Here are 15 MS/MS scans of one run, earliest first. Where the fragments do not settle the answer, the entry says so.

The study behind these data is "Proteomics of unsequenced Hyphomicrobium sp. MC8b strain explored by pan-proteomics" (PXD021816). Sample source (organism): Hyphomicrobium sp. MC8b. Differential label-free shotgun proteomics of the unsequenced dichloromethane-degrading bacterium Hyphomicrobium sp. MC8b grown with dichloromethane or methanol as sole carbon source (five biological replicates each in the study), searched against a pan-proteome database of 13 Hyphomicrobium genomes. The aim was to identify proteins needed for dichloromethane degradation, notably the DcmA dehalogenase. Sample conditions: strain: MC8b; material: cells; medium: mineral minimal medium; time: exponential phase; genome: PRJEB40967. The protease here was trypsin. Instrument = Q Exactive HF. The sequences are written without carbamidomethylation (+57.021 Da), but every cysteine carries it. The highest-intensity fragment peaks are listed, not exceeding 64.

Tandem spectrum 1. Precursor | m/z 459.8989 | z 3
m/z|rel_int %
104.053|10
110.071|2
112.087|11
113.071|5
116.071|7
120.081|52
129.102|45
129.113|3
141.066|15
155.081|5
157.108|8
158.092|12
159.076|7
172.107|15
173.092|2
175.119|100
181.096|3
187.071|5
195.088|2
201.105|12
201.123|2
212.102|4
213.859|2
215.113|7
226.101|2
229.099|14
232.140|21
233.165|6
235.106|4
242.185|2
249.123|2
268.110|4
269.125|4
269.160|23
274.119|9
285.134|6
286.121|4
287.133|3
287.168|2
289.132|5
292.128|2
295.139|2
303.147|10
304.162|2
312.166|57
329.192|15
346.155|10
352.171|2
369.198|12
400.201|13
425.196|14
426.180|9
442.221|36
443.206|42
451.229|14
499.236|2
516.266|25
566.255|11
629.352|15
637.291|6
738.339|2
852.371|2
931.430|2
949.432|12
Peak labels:
ion	m/z
y1 +R	175.119
y2 +E	304.162
y3 +F	451.229
y4 +D	566.255
y5 +A	637.291
y6 +T	738.339
y8 +PN	949.432
b2 +AD	187.071
y1-H2O	157.108
y1-NH3	158.092
y2-NH3	287.133
y8-H2O	931.430
a2	159.076
imm(R-NH3)	112.087
imm(F)	120.081
imm(R)	129.113
Call: ADLKPNTADFER with an M+1 precursor
Estimated probability: 99%
Order not shown by the fragments: A1-D2, L3-K4, P5-N6

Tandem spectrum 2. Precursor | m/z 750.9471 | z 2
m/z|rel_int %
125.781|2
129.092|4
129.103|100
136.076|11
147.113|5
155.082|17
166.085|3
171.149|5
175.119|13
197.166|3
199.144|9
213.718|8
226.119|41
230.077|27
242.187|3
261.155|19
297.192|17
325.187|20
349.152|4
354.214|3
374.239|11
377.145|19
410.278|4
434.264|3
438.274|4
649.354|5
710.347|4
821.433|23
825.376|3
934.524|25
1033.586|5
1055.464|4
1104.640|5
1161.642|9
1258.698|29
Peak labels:
ion	m/z
y1 +K	147.113
y4 +SSL	434.264
y6 +NT	649.354
y8 +AT	821.433
y9 +L	934.524
y10 +V	1033.586
y11 +A	1104.640
y12 +G	1161.642
y13 +P	1258.698
b2 +IK	242.187
y1-H2O	129.103
int. PGA	226.119
int. PGAV	325.187
int. KPGA	354.214
int. PGAVL	438.274
Call: IKPGAVLATNTSSLK with an M+1 precursor
Estimated probability: 99%
Order not shown by the fragments: I1-K2, A8-T9, N10-T11, S12-L14

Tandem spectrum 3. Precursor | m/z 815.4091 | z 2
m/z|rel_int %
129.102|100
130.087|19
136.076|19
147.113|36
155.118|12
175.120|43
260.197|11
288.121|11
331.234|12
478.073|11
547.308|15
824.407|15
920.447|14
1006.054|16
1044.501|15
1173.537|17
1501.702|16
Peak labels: none made
Call: unidentified

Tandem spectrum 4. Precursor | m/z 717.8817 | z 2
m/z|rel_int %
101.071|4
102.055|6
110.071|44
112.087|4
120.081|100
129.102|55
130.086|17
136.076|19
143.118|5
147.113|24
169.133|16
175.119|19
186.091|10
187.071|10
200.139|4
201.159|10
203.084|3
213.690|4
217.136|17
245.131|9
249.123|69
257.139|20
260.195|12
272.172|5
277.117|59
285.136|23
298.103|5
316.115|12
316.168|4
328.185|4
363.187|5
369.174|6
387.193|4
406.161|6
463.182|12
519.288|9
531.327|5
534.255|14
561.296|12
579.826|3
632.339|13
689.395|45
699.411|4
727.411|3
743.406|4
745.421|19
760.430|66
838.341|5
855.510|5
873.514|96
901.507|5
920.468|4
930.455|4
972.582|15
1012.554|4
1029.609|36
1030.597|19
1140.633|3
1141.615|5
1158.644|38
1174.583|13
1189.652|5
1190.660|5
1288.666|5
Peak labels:
ion	m/z
y1 +K	147.113
y3 +SE	363.187
y4 +R	519.288
y6 +GL	689.395
y7 +A	760.430
y8 +L	873.514
y9 +V	972.582
y10 +G	1029.609
y11 +Q[+0.9840]	1158.644
y11²⁺	579.826
b2 +FE	277.117
b3 +Q[+0.9840]	406.161
b4 +G	463.182
y1-H2O	129.102
y1-NH3	130.086
y7-NH3	743.406
y8-H2O	855.510
y11-H2O	1140.633
a2	249.123
int. Q[+0.9840]G	187.071
int. EQ[+0.9840]G-H2O	298.103
int. EQ[+0.9840]G	316.115
imm(E)	102.055
imm(R-NH3)	112.087
imm(F)	120.081
Call: FEQ[+0.9840]GVLAGLRSEK
Estimated probability: 99%
Order not shown by the fragments: F1-E2, G8-L9, S11-E12

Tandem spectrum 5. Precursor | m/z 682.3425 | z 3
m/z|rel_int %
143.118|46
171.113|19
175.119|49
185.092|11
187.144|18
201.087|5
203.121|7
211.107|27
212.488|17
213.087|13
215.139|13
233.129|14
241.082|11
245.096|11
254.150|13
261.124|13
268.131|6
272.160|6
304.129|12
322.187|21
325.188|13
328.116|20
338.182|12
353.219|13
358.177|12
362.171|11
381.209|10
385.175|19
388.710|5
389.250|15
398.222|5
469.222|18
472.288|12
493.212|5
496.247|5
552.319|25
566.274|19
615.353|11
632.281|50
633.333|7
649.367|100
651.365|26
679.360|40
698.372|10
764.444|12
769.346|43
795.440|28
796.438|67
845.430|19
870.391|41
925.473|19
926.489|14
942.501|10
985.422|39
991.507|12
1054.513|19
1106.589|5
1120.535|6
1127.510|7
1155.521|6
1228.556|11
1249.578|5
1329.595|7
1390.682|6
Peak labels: none made
Call: none found

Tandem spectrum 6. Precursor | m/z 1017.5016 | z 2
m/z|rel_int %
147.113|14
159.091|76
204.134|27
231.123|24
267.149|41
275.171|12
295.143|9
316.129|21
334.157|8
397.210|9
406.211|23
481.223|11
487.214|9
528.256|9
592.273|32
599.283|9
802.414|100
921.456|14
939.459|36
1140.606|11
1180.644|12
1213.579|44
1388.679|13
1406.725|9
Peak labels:
ion	m/z
y1 +K	147.113
y2 +G	204.134
y3 +A	275.171
y4 +M	406.211
y6 +GE	592.273
y8 +PL	802.414
y9 +H	939.459
y11 +LK	1180.644
b2 +FF	295.143
b3 +W	481.223
y9-H2O	921.456
b9-H2O	1213.579
a2	267.149
int. WE	316.129
int. FW	334.157
int. PLGE	397.210
int. PLGEMA	599.283
imm(W)	159.091
Call: FFWEQDLKHPLGEMAGK with an M+1 precursor
Estimated probability: 99%
Order not shown by the fragments: E4-D6, L7-K8, P10-L11, G12-E13

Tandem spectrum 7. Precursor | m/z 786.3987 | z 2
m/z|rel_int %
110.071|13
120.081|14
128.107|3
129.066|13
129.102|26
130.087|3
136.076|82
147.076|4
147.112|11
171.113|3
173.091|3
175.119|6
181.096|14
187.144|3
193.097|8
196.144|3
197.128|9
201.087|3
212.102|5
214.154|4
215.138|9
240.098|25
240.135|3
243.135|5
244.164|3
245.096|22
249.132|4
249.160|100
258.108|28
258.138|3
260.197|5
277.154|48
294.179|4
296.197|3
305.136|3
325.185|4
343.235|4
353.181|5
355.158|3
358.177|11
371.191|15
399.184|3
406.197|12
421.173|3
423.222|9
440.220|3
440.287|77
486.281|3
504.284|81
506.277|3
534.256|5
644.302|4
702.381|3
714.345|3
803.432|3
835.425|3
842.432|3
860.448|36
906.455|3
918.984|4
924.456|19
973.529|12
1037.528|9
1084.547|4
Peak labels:
ion	m/z
y1 +K	147.112
y2 +L	260.197
y4 +PM[+15.9949]	504.284
y8	924.456
y9 +I	1037.528
b2 +YI	277.154
b3 +E	406.197
b4 +Q	534.256
y1-H2O	129.102
y1-NH3	130.087
y3-CH4SO	343.235
y4-CH4SO	440.287
y6-CH4SO	702.381
y7-CH4SO	803.432
y8-CH4SO	860.448
y9-CH4SO	973.529
a2	249.160
int. IG	171.113
int. IE-CO	215.138
int. EQ-H2O	240.098
int. IE	243.135
int. PM[+15.9949]	245.096
int. EQ	258.108
int. IEQ-H2O	353.181
int. PM[+15.9949]L	358.177
int. IEQ	371.191
int. GTFD	421.173
imm(F)	120.081
imm(Y)	136.076
Call: YIEQIGTFDPM[+15.9949]LK with an M+1 precursor
Estimated probability: 85%
Close rivals: YIEQIGTFDP[+15.9949]MLK with an M+1 precursor (prob. 10%)
Same sequence; the site is what is uncertain.
Order not shown by the fragments: Y1-I2, G6-D9, P10-M11

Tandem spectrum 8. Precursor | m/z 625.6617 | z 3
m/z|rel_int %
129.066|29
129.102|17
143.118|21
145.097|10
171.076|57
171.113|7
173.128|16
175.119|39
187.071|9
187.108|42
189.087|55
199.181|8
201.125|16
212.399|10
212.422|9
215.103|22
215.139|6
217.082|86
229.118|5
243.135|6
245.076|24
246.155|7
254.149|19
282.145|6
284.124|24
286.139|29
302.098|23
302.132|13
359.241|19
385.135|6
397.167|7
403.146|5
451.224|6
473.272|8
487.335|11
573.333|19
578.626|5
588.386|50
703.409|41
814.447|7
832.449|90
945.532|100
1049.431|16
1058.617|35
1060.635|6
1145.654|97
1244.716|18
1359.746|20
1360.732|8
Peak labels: none made
Call: not identified

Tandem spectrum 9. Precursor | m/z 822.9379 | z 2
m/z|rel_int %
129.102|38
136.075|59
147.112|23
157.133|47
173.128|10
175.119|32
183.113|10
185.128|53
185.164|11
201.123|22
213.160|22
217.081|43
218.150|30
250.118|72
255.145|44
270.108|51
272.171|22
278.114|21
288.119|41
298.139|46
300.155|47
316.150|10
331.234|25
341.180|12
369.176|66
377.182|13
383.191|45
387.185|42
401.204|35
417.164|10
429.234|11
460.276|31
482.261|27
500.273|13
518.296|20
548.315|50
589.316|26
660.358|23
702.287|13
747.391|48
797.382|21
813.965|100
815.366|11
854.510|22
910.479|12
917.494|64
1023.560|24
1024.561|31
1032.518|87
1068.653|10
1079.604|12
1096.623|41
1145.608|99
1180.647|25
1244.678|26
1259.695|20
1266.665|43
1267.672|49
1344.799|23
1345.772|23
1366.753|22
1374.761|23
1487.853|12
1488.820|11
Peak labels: none made
Call: unknown

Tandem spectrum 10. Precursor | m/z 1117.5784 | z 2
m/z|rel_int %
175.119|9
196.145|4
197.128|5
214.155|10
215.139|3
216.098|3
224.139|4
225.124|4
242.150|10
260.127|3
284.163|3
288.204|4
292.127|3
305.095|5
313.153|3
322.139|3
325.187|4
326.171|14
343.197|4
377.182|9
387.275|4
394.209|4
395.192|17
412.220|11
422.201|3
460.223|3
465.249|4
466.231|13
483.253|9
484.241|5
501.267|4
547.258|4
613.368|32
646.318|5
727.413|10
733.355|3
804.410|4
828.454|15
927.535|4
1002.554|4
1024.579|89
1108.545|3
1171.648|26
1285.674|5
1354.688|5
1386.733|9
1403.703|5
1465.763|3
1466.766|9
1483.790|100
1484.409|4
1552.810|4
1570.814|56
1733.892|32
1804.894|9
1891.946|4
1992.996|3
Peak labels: none made
Call: none found

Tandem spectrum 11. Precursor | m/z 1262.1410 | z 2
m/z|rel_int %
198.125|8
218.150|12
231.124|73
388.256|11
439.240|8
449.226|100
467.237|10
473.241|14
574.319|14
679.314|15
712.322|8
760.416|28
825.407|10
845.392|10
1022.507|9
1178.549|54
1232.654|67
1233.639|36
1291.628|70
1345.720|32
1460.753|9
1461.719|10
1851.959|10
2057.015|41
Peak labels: none made
Call: not identified

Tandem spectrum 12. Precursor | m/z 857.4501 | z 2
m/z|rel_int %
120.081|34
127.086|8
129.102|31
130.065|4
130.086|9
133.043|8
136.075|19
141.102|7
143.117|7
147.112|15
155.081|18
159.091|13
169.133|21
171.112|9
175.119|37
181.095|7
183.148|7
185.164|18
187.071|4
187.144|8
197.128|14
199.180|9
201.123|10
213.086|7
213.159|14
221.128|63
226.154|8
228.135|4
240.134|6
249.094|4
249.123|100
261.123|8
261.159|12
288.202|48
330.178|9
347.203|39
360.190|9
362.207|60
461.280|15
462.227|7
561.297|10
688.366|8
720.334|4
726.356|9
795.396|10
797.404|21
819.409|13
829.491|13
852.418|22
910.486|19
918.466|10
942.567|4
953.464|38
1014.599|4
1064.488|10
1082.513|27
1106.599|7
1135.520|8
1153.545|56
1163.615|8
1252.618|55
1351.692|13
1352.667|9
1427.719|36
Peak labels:
ion	m/z
y1 +R	175.119
y3 +TA	347.203
y4 +D	462.227
y5 +V	561.297
y7 +SF	795.396
y8 +G	852.418
y9 +T	953.464
y10 +E	1082.513
y11 +A	1153.545
y12 +V	1252.618
y13 +V	1351.692
b2 +TF	249.123
b3 +L	362.207
b4 +V	461.280
y3-NH3	330.178
y10-H2O	1064.488
a2	221.128
int. VA-CO	143.117
int. VA	171.112
int. LV-CO	185.164
int. LV	213.159
int. FL	261.159
imm(F)	120.081
Call: TFLVVAETGSFVDTAR with an M+1 precursor
Estimated probability: 99%
Order not shown by the fragments: T1-F2, S10-F11, T14-A15

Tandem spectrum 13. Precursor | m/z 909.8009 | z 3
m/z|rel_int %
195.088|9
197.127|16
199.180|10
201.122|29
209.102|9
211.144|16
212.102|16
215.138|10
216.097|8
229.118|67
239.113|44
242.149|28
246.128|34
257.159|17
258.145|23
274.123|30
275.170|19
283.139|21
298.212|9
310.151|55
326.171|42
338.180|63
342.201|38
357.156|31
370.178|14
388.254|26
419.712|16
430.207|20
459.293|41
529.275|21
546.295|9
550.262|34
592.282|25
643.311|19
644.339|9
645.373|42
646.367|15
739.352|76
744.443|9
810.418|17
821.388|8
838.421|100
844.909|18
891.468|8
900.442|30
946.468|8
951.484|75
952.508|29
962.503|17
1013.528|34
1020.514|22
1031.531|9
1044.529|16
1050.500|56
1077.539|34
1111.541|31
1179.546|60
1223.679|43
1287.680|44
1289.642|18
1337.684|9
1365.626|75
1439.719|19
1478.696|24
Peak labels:
ion	m/z
y2 +QK	275.170
y3 +L	388.254
y4 +A	459.293
y5 +W	645.373
y6 +V	744.443
y7 +M[+15.9949]	891.468
y8 +A	962.503
y9 +D	1077.539
y11 +PL	1287.680
y11²⁺	644.339
b2 +TH	239.113
b3 +A	310.151
b6 +PNA	592.282
b7 +F	739.352
b7²⁺	370.178
b8 +V	838.421
b8²⁺	419.712
b10 +IC	1111.541
b13 +ITN	1439.719
y2-H2O	257.159
y2-NH3	258.145
y11-CH4SO	1223.679
b8-NH3	821.388
int. APN	283.139
int. PLD	326.171
int. PNAF	430.207
int. PNAFV	529.275
int. PLDAM[+15.9949]V	643.311
Call: THAPNAFVICITNPLDAM[+15.9949]VWALQK with an M+1 precursor
Estimated probability: 99%
Order not shown by the fragments: T1-H2, P4-A6, I9-C10, I11-N13, P14-L15, Q23-K24

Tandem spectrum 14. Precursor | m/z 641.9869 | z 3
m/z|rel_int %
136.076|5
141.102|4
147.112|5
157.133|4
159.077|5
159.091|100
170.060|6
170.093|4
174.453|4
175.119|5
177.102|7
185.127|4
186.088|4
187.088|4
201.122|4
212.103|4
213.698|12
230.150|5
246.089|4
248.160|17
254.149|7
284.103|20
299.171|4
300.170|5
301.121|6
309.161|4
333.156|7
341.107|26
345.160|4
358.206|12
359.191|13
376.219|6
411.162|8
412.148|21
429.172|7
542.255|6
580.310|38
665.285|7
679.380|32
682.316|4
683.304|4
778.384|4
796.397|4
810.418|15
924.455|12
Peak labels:
ion	m/z
y1 +K	147.112
y2 +T	248.160
y3 +Q	376.219
y5 +GF	580.310
y6 +V	679.380
y7 +M	810.418
y8 +N	924.455
b4	429.172
b5 +L	542.255
y2-H2O	230.150
y3-H2O	358.206
y3-NH3	359.191
b3-NH3	341.107
b4-H2O	411.162
b4-NH3	412.148
b7-H2O	682.316
b7-NH3	683.304
int. AL-CO	157.133
int. GT	159.077
int. AL	185.127
int. NA	186.088
int. NM	246.089
int. NAL	299.171
int. LW	300.170
int. GFQ	333.156
int. NMV	345.160
imm(W)	159.091
Call: QDNALGTLWNMVGFQTK with an M+1 precursor
Estimated probability: 99%
Order not shown by the fragments: Q1-A4, G6-W9, G13-F14

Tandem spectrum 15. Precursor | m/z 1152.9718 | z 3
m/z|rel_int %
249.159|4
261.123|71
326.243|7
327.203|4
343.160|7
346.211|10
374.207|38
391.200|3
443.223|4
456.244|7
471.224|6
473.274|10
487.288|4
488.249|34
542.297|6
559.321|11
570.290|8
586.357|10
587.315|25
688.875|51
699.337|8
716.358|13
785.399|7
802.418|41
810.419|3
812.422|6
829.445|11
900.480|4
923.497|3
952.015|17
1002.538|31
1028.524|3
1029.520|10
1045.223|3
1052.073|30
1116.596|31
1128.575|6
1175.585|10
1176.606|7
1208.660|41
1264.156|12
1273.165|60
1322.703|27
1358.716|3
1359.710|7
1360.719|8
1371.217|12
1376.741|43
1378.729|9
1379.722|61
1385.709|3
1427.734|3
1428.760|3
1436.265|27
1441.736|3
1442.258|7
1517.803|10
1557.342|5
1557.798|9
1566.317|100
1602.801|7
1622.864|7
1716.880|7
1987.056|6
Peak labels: none made
Call: not identified